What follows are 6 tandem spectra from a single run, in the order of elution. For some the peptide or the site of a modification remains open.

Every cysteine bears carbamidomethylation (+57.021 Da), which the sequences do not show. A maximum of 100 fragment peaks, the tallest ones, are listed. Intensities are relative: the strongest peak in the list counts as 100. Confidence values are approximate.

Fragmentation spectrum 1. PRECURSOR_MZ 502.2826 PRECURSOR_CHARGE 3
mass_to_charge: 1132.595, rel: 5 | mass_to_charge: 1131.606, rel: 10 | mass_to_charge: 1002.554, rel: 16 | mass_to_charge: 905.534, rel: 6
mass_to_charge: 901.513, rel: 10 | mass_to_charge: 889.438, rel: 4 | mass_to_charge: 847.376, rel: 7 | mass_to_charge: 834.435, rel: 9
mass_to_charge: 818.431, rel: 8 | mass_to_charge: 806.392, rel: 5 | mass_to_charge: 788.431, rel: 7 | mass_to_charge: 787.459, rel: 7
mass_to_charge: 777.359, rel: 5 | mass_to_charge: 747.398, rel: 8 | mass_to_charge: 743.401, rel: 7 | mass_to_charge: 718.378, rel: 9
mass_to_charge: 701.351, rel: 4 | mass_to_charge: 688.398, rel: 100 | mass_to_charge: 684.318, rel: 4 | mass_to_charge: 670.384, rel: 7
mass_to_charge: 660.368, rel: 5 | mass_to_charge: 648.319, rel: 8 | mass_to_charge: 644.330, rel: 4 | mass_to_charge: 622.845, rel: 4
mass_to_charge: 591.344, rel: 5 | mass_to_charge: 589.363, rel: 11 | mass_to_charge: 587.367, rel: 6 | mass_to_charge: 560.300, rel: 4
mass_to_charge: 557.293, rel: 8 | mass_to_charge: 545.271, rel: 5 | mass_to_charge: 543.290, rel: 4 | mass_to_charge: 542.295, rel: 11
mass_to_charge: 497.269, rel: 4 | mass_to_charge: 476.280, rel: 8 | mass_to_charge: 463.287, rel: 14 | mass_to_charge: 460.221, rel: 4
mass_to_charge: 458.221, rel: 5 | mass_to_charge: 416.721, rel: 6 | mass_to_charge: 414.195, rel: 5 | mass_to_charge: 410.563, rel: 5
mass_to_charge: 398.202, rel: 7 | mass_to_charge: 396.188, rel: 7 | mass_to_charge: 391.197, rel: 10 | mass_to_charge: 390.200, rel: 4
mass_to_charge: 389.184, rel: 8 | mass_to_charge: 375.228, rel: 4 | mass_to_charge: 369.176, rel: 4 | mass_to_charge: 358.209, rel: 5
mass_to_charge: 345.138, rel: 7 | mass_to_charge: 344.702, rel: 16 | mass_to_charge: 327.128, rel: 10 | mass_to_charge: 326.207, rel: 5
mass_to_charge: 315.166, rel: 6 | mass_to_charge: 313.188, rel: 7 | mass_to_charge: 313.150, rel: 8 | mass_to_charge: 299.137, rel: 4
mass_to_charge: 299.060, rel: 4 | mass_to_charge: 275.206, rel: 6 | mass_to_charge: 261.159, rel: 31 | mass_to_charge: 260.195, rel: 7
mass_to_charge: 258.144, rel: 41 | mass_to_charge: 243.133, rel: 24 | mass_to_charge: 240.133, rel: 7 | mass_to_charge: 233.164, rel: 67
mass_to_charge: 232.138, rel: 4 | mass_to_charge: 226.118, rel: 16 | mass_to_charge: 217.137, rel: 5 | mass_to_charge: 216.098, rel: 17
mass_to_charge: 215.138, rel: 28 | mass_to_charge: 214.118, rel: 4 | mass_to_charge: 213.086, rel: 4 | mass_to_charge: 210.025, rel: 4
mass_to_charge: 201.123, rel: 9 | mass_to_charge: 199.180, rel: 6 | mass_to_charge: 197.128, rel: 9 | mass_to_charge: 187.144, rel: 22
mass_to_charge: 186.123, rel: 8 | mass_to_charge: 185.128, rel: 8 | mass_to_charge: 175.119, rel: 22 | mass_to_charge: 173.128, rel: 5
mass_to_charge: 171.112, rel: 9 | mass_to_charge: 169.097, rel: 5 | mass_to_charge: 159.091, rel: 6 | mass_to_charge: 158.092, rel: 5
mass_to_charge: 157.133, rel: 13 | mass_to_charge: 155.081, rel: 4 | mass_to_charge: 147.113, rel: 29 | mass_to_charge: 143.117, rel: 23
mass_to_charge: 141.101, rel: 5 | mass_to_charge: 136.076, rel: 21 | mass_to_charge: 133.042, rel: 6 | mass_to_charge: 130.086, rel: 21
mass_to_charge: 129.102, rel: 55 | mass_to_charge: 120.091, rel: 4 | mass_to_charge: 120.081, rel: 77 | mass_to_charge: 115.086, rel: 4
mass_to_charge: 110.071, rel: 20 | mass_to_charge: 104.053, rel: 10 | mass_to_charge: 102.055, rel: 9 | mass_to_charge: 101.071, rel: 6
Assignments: {"147.11": "y1+", "463.29": "y4+", "591.34": "y5+", "688.40": "y6+", "344.70": "y6++", "787.46": "y7+", "901.51": "y8+", "1002.55": "y9+", "1131.61": "y10+", "622.85": "y11++", "261.16": "b2+", "718.38": "b6+", "129.10": "y1-H2O+", "130.09": "y1-NH3+", "670.38": "y6-H2O+", "557.29": "y10-H2O++", "701.35": "b6-NH3+", "233.16": "a2+", "313.15": "int PQS", "315.17": "int TNV", "327.13": "int ETN-H2O", "345.14": "int ETN", "390.20": "int FIE", "458.22": "int IETN", "542.30": "int PQSSK(+14.02)", "101.07": "immonium Q", "102.06": "immonium E", "120.08": "immonium F"}
Interpretation: LFIETNVPQSSK(+14.02)K (moderate)

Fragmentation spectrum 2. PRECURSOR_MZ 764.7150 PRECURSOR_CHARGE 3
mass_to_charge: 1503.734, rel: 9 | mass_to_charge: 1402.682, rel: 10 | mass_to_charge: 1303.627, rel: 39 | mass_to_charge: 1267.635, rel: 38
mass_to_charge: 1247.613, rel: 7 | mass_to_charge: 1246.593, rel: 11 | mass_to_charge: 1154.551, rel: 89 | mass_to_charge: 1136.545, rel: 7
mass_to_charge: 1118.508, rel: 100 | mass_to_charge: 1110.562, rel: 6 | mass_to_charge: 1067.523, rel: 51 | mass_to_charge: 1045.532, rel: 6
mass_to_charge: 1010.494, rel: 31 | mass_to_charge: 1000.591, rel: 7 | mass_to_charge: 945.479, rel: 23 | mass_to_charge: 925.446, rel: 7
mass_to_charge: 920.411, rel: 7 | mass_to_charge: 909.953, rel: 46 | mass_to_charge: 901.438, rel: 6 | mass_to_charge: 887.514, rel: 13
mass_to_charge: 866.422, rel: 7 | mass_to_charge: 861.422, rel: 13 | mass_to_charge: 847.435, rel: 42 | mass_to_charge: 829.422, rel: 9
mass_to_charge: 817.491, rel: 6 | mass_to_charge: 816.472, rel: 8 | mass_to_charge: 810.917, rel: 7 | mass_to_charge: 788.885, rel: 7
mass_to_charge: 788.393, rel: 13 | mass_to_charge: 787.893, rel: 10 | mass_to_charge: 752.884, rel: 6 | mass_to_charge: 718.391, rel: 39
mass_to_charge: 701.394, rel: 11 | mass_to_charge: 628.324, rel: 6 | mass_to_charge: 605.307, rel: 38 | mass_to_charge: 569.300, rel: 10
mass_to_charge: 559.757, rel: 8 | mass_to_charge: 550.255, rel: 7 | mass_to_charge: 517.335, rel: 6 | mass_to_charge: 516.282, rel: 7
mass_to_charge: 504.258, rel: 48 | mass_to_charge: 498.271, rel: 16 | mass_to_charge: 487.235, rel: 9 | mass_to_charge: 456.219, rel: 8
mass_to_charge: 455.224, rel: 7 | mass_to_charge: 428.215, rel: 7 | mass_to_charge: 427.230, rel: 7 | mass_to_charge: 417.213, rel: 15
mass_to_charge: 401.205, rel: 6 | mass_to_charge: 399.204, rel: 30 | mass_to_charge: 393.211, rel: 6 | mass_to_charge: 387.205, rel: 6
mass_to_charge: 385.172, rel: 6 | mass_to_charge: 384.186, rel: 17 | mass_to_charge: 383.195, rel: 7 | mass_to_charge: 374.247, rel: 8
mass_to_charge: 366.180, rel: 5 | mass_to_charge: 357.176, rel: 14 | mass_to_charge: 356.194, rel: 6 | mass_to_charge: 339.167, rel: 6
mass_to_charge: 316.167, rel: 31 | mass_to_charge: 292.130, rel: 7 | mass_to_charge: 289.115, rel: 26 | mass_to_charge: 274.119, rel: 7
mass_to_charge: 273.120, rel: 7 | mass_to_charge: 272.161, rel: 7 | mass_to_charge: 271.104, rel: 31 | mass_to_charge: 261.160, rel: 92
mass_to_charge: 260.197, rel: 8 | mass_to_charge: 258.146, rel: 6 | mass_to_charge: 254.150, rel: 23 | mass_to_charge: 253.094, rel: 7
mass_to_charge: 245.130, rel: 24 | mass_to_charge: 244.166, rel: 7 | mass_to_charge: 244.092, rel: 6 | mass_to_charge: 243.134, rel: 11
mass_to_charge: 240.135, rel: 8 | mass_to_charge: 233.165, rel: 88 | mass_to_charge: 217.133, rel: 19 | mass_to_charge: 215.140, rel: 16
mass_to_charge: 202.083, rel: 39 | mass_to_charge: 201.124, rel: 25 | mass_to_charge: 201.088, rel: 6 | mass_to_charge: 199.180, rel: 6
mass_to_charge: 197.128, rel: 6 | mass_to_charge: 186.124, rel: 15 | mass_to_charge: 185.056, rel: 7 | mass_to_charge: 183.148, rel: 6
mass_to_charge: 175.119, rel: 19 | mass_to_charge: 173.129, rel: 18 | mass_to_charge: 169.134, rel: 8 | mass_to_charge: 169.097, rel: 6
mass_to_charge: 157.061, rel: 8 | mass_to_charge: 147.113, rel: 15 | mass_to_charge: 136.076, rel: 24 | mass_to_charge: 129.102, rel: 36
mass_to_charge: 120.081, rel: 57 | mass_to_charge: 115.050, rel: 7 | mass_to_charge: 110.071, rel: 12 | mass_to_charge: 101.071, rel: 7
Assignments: {"175.12": "y1+", "920.41": "y7+", "1118.51": "y9+", "559.76": "y9++", "1246.59": "y10+", "1303.63": "y11+", "1402.68": "y12+", "1503.73": "y13+", "787.89": "y14++", "861.42": "y15++", "909.95": "y16++", "945.48": "y17++", "202.08": "b2+", "289.12": "b3+", "788.39": "b8+", "1045.53": "b11+", "901.44": "y16-NH3++", "185.06": "b2-NH3+", "271.10": "b3-H2O+", "384.19": "b4-H2O+", "385.17": "b4-NH3+", "455.22": "b5-H2O+", "240.14": "int TVG-H2O", "254.15": "int SIA-H2O", "258.15": "int TVG", "272.16": "int SIA", "316.17": "int APF", "387.21": "int APFA", "417.21": "int PFAT", "487.24": "int KPTC", "516.28": "int PFATV", "120.08": "immonium F"}
Interpretation: SNSIAPFATVGKPTCGFFFSR as its M+1 isotope (very high)
Theoretical neutral mass: 2290.1205 Da
Share of listed intensity explained: 35%
Residues the ladder does not order: S1-N2, P13-T14, C15-S20

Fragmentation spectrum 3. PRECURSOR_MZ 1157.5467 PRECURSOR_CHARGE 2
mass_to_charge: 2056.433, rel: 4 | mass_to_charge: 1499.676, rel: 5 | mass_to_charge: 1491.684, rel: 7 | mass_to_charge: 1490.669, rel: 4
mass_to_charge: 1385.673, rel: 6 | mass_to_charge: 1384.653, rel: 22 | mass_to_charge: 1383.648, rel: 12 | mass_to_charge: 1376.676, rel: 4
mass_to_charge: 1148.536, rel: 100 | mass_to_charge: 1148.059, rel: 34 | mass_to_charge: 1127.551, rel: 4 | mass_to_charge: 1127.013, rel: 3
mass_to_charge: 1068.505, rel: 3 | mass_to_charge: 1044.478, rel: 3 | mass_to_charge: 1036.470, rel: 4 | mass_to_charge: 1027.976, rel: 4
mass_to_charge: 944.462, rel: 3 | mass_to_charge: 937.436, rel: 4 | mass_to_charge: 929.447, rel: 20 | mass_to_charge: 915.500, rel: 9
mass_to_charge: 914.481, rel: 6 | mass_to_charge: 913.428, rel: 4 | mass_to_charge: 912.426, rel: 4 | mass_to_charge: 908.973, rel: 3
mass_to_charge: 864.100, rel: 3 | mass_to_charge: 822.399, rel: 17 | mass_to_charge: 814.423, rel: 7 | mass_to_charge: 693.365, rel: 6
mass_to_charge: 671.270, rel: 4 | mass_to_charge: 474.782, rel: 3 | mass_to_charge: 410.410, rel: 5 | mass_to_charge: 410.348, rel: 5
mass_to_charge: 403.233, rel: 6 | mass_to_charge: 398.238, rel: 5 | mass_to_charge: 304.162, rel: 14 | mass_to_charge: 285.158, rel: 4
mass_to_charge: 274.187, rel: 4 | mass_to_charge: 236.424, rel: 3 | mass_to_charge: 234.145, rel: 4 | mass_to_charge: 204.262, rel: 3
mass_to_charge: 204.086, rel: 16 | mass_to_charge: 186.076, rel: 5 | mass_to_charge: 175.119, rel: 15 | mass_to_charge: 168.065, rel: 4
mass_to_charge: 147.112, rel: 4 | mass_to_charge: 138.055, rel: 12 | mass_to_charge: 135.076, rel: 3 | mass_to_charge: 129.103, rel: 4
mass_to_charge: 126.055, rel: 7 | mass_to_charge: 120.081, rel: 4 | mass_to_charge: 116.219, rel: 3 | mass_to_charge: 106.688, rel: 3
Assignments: {"175.12": "y1+", "304.16": "y2+", "693.37": "y5+", "822.40": "y6+", "937.44": "y7+", "1383.65": "y11+", "814.42": "b7+", "929.45": "b8+", "1490.67": "b13+", "912.43": "b8-NH3+", "120.08": "immonium F", "913.43": "b8-NH3+ iso1", "1384.65": "y11+ iso1", "1491.68": "b13+ iso1"}
Interpretation: QLPFRGDDGIFEDEFIEER as its M+2 isotope (high)
Theoretical neutral mass: 2311.0757 Da
Share of listed intensity explained: 31%
Residues the ladder does not order: Q1-D7, G9-E12, F15-E17

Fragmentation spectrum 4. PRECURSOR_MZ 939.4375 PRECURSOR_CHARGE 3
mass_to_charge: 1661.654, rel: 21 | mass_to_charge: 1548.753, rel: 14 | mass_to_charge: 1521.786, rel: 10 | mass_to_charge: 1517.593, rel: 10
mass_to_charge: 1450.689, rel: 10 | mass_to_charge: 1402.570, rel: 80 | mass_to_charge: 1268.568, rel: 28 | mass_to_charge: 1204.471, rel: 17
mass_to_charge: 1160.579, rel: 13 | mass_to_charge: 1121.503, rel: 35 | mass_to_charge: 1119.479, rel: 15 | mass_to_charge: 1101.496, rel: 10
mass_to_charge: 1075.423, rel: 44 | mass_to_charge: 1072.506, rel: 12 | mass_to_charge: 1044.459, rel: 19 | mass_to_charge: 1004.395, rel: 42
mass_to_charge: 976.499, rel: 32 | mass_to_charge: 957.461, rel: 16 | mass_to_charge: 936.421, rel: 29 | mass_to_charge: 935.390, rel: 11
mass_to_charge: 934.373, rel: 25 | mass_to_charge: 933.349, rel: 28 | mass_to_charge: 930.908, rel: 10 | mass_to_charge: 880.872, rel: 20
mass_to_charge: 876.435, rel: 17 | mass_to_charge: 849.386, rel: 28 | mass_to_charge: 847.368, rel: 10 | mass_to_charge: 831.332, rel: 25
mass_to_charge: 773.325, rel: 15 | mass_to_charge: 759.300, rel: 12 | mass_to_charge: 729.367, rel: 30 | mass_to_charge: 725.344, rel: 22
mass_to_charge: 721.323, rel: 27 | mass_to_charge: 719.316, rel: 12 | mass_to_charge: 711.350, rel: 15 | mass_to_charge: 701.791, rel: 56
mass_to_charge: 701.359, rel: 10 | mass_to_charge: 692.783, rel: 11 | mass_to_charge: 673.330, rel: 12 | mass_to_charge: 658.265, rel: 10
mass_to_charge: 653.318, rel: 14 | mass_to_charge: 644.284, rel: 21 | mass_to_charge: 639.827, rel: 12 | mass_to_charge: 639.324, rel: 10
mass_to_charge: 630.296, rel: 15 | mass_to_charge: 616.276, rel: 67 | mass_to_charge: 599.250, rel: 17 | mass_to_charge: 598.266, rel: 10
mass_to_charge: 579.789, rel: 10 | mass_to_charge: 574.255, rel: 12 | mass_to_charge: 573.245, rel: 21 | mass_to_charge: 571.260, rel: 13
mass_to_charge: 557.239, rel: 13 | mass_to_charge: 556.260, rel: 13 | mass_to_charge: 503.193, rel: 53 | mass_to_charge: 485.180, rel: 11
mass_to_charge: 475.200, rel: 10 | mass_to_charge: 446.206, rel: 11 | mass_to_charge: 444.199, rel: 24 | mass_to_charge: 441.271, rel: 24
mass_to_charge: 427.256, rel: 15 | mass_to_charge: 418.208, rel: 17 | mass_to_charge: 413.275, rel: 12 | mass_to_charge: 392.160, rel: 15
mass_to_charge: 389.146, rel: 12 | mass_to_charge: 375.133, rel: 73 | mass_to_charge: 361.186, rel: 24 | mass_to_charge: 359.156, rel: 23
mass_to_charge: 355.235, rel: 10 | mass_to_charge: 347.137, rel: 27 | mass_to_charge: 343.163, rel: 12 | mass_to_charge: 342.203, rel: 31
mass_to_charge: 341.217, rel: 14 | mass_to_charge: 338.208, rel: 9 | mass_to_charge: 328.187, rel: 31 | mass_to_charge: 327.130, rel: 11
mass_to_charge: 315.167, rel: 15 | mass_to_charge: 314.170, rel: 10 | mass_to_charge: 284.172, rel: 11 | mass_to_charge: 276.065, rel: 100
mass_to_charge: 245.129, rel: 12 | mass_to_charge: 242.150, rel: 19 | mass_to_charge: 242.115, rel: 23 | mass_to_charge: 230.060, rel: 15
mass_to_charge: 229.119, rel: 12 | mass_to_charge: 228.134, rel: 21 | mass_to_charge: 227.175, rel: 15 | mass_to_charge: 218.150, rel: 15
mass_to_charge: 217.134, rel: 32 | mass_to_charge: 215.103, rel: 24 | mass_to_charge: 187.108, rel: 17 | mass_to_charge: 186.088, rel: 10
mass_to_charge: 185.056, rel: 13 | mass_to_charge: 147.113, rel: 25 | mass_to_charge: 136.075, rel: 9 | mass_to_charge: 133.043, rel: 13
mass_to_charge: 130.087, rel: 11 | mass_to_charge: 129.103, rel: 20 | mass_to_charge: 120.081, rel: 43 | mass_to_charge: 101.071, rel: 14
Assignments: {"147.11": "y1+", "218.15": "y2+", "721.32": "y6+", "849.39": "y8+", "936.42": "y9+", "1121.50": "y11+", "1268.57": "y12+", "1072.51": "y19++", "242.12": "b3+", "446.21": "b5+", "574.26": "b6+", "673.33": "b7+", "976.50": "b9+", "725.34": "b13++", "1548.75": "b14+", "129.10": "y1-H2O+", "130.09": "y1-NH3+", "418.21": "y3-H2O+", "556.26": "b6-H2O+", "557.24": "b6-NH3+", "101.07": "immonium Q", "120.08": "immonium F"}
Interpretation: SGPFGQVFRPDNFVFGQSGAGNNW(+31.99)AK (high)
Theoretical neutral mass: 2815.3103 Da
Precursor mass error: -7.0 ppm
Share of listed intensity explained: 22%
Residues the ladder does not order: S1-P3, F4-G5, F8-R9, P10-F13, G16-Q17, G19-A20, G21-W24

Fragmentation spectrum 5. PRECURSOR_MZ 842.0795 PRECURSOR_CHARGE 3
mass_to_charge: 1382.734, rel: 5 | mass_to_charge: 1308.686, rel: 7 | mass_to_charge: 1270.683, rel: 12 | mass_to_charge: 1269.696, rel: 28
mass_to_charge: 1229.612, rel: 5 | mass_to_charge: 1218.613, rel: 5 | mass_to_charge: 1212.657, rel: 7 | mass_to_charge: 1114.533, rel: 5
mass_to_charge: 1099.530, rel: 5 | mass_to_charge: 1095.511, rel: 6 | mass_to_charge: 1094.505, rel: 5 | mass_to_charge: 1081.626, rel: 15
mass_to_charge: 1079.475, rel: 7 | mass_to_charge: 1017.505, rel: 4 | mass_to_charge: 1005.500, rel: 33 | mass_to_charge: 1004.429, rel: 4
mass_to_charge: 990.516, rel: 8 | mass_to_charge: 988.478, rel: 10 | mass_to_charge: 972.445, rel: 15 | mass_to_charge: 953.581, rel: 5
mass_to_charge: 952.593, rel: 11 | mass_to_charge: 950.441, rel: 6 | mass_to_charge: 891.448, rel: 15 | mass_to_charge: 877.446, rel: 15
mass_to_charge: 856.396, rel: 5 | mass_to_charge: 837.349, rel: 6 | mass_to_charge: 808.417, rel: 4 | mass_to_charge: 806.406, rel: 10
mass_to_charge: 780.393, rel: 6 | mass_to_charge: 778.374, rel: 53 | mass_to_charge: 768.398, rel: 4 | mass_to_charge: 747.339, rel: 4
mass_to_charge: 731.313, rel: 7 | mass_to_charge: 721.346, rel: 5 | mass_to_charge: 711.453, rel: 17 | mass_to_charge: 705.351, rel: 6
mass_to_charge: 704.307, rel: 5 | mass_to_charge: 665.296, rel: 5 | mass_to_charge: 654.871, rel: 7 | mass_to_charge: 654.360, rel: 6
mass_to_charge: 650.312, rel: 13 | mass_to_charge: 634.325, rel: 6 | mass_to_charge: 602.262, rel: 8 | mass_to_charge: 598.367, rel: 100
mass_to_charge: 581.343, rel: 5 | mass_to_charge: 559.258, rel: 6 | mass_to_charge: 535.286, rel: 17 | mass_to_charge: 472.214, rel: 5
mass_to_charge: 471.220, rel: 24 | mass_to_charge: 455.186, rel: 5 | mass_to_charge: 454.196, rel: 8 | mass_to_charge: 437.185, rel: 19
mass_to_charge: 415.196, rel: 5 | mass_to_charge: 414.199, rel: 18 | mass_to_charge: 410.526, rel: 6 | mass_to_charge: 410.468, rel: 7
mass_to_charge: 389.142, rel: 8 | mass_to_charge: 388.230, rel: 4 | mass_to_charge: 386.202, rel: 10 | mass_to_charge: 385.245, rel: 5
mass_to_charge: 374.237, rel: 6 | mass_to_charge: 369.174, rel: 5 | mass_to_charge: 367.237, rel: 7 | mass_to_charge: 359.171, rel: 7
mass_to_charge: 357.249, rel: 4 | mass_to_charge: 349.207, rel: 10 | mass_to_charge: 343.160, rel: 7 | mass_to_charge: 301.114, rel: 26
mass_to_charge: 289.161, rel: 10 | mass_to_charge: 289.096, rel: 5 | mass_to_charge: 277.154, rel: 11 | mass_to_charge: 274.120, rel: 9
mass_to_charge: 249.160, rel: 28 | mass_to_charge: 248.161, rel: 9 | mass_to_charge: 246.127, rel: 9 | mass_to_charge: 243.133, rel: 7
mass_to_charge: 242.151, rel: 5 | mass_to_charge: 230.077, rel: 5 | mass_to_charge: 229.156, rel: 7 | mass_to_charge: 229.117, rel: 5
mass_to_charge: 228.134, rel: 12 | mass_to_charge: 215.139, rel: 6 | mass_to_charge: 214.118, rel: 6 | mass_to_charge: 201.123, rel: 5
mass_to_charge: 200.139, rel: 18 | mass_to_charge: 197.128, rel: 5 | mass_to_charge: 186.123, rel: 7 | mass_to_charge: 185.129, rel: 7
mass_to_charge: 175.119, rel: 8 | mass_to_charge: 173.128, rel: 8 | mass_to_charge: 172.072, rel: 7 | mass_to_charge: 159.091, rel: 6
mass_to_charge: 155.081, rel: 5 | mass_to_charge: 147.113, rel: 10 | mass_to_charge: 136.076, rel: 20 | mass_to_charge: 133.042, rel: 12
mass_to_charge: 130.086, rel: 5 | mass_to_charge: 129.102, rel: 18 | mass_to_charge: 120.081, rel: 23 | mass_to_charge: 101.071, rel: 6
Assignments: {"147.11": "y1+", "374.24": "y3+", "634.33": "y5+", "705.35": "y6+", "806.41": "y7+", "877.45": "y8+", "990.52": "y9+", "185.13": "b2+", "385.25": "b4+", "129.10": "y1-H2O+", "130.09": "y1-NH3+", "1004.43": "y17-H2O++", "367.24": "b4-H2O+", "357.25": "a4+", "101.07": "immonium Q", "120.08": "immonium F", "133.04": "immonium C(cam)"}
Interpretation: IATVLEENNNFCQLATAMENLK as its M+1 isotope (moderate); IATVLEENNN(+0.98)FCQLATAMENLK (very low); IATVLEEN(+0.98)NNFCQLATAMENLK (very low); IATVLEENN(+0.98)NFCQLATAMENLK (very low)
The 1 Da shift has two readings: isotope or deamidation.

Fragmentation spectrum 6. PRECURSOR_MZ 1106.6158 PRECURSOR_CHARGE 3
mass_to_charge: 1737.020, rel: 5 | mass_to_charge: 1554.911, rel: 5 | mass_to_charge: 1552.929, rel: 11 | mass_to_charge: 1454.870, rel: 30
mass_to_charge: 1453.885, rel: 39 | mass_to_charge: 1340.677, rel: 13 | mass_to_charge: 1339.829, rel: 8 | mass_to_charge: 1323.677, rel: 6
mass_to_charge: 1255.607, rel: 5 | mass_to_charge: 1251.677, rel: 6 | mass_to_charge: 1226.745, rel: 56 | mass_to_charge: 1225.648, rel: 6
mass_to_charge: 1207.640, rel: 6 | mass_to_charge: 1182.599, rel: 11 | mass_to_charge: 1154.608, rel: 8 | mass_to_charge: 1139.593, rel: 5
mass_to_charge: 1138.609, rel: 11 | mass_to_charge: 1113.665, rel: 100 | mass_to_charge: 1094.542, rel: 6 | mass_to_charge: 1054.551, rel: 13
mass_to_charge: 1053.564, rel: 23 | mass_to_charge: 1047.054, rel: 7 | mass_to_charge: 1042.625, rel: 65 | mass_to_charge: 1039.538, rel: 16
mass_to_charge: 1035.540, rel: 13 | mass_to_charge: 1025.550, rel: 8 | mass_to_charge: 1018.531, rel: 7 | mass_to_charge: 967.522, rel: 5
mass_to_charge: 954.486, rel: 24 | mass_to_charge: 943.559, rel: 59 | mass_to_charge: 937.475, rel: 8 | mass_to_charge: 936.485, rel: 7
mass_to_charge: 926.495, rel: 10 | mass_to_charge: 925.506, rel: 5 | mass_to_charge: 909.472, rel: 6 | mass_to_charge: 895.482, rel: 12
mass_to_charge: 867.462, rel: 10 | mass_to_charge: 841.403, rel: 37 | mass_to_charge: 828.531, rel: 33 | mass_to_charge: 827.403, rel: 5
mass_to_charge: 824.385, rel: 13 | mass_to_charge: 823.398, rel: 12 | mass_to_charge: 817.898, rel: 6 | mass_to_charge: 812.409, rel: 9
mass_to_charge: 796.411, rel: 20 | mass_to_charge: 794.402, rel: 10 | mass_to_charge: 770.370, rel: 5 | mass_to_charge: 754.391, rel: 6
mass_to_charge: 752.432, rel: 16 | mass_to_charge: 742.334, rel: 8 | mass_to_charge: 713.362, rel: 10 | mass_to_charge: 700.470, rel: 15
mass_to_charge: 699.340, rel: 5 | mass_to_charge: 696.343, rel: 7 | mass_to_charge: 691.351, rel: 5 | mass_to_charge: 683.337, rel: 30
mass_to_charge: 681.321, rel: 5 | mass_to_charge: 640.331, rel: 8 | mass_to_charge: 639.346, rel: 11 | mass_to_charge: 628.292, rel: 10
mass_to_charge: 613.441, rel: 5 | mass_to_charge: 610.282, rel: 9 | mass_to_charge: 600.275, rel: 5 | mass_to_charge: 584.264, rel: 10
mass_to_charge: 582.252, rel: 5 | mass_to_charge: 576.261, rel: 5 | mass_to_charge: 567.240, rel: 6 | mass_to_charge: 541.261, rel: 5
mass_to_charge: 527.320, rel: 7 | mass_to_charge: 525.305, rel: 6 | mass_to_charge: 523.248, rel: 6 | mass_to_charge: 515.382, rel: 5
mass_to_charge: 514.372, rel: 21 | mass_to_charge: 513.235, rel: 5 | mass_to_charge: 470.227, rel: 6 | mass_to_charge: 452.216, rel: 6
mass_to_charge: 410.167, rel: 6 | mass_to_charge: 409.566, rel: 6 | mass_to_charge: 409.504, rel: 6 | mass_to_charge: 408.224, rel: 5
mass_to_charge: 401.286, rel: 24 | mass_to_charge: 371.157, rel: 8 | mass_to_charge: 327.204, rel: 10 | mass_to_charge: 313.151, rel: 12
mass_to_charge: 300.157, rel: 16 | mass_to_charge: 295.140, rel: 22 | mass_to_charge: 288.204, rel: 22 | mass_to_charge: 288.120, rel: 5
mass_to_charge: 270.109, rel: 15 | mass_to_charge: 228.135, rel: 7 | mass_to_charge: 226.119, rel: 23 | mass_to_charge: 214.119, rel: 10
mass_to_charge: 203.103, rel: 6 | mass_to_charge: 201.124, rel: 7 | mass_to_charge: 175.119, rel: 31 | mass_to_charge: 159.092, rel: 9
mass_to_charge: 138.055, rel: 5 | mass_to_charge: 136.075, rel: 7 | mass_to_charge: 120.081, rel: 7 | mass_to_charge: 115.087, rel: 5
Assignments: {"175.12": "y1+", "288.20": "y2+", "401.29": "y3+", "514.37": "y4+", "613.44": "y5+", "700.47": "y6+", "828.53": "y7+", "943.56": "y8+", "1042.63": "y9+", "1113.67": "y10+", "1226.75": "y11+", "1339.83": "y12+", "1453.89": "y13+", "1552.93": "y14+", "115.09": "a2+", "226.12": "int APG", "270.11": "int PGD", "288.12": "int TAD", "295.14": "int PQS-H2O", "313.15": "int PQS", "327.20": "int NVI", "525.31": "int PQSLV", "639.35": "int PQSLVN"}
Interpretation: AAPGDNVNVIVTADPQSLVNLLAVDQSVLLLR as its M+3 isotope (low); AAPGDNVN(+0.98)VIVTADPQSLVNLLAVDQSVLLLR as its M+2 isotope (very low); AAPGDNVNVIVTADPQSIVNLLAVDQSVLLLR as its M+3 isotope (very low); AAPGDN(+0.98)VNVIVTADPQSLVNLLAVDQSVLLLR as its M+2 isotope (very low)

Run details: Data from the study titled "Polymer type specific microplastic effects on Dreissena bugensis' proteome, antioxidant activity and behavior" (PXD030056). The specimen is from Dreissena rostriformis bugensis. Sample details: material: digestive gland. Enzymatic digestion was performed using trypsin. Spectra were acquired on Q Exactive HF-X.